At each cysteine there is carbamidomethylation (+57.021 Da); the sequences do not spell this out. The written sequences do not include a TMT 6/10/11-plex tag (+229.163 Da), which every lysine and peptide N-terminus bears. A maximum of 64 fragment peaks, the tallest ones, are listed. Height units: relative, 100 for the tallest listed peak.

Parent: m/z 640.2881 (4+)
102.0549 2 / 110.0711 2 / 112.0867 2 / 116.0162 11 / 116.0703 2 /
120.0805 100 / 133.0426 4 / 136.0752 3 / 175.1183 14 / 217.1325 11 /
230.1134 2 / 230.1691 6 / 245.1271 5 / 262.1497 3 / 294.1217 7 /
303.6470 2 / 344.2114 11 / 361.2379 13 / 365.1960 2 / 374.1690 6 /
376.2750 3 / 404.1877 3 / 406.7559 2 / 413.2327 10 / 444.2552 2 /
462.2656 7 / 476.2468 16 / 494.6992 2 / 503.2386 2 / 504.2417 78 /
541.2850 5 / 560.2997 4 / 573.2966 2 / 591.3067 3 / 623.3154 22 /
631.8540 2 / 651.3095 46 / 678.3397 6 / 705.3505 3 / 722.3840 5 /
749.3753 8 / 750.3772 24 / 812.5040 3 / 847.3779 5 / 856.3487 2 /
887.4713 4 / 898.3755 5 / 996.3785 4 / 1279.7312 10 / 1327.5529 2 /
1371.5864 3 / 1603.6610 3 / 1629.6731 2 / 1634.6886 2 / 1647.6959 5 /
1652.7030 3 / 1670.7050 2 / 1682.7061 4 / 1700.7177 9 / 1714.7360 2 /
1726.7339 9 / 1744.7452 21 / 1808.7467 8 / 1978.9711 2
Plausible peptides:
* NCFVPFEMAIAM[Oxidation]DASETVSR with a potassium ion in place of a proton (+37.956 Da) (unlocalised) - moderate, 65%
* NCFVPFEM[Oxidation]AIAMDASETVSR with a potassium ion in place of a proton (+37.956 Da); the site is not settled - very weak, 20%
* another sequence or form - very weak, 15%
Too few site-determining ions to place the modification firmly.
Protein: Uncharacterized protein (NEMVEDRAFT_v1g207295, A7S5X4)
Protein's organism: Nematostella vectensis
Neutral mass: 2557.123 Da
Fragment assignments (top candidate): 175.1183 = y1, 262.1497 = y2, 462.2656 = y4, 591.3067 = y5, 678.3397 = y6, 749.3753 = y7, 856.3487 = y15^2+, 1808.7467 = y16, 344.2114 = b1, 504.2417 = b2, 651.3095 = b3, 750.3772 = b4, 444.2552 = y4-18, 573.2966 = y5-18, 1371.5864 = y13-64, 1647.6959 = y15-64, 1744.7452 = y16-64, 476.2468 = a2, 623.3154 = a3, 722.3840 = a4, 217.1325 = int PF-28, 245.1271 = int PF, 374.1690 = int PFE, 102.0549 = immonium E, 112.0867 = immonium R-17, 120.0805 = immonium F, 133.0426 = immonium C(cam), 230.1691 = tag ion

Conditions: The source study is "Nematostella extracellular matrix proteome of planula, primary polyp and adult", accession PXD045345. This sample is of Nematostella vectensis origin. Recorded for this sample: material: decellularized mesoglea (extracellular matrix). Proteins were proteolysed with trypsin. The peptides were measured on Q Exactive.